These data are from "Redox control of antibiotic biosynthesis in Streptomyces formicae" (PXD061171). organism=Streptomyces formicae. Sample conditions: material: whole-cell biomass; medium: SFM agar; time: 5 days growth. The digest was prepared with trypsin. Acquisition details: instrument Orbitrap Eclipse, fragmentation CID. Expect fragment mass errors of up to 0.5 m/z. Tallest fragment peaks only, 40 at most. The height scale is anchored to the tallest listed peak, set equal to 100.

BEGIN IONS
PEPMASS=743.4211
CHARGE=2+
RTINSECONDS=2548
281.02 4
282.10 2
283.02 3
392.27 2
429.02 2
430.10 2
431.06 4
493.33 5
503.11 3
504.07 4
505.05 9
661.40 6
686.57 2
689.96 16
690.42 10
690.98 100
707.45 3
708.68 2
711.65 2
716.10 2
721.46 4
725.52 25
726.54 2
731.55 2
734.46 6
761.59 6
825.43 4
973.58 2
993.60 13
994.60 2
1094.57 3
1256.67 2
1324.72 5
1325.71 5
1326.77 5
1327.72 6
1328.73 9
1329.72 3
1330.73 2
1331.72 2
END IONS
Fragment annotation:
ion	m/z
b1	392.27
b2	493.33
b4	661.40
parent-H2O^2+	734.46
y8	825.43
b7	973.58
y10	993.60
y10 isotope	994.60
y11	1094.57
Proposed peptide: [TMTpro]-STPAPQSPAVAR
Est. probability: 75%